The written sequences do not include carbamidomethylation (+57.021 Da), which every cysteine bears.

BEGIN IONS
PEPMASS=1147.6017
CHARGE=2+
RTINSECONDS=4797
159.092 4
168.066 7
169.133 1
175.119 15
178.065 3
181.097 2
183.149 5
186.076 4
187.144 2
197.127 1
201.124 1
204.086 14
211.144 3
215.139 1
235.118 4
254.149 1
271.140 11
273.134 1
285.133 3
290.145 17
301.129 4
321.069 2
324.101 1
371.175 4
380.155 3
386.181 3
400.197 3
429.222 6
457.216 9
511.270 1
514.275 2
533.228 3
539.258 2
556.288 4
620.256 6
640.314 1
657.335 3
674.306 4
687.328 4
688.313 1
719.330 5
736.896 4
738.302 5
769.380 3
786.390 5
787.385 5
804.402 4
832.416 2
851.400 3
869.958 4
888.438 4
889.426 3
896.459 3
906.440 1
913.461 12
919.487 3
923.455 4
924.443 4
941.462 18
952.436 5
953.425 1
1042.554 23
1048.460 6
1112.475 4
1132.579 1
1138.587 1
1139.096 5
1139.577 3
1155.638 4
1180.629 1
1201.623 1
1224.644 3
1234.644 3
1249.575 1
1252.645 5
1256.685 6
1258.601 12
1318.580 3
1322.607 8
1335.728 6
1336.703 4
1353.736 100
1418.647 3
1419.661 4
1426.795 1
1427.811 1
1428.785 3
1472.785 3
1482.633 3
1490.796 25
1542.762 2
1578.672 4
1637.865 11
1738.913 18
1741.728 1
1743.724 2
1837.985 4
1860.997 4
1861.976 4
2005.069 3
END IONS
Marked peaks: immonium W at 159.092, y1 at 175.119, LP-28 internal at 183.149, TL-28 internal at 187.144, TL-18 internal at 197.127, VT internal at 201.124, LP internal at 211.144, TL internal at 215.139, HP internal at 235.118, b3 at 271.140, NW-28 internal at 273.134, FH internal at 285.133, y2 at 290.145, NW internal at 301.129, TFH internal at 386.181, VNW internal at 400.197, a4 at 429.222, b4 at 457.216, y5 at 533.228, b5-17 at 539.258, b5 at 556.288, b6-17 at 640.314, b6 at 657.335, y7 at 719.330, y14-18^2+ at 736.896, b7-18 at 786.390, b7 at 804.402, y8 at 832.416, y16^2+ at 869.958, a8 at 913.461, y17^2+ at 919.487, b8-18 at 923.455, b8-17 at 924.443, b8 at 941.462, y10 at 1042.554, p-18^2+ at 1138.587, y11 at 1155.638, a11 at 1224.644, b11-18 at 1234.644, b11 at 1252.645, y12 at 1256.685, y13-18 at 1335.728, y13-17 at 1336.703, y13 at 1353.736, y14-18 at 1472.785, y14 at 1490.796, y15 at 1637.865, y16 at 1738.913, y17 at 1837.985, b19 at 2005.069
ID: GVNWVTFHPTLPLIVSGADDR (almost certain, 99%)
Monoisotopic mass: 2293.1855 Da
Error: +1.5 ppm
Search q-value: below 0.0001
Source protein: Coatomer subunit alpha (DPMN_160863, A0A9D4ENX9)
Protein positions: 271-291
Measured neutral mass: 2293.189 Da

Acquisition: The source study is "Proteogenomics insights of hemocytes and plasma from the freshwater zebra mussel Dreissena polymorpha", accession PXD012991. Derived from Dreissena polymorpha. Enzyme used for proteolysis: trypsin. Measurements were performed with Q Exactive as the instrument.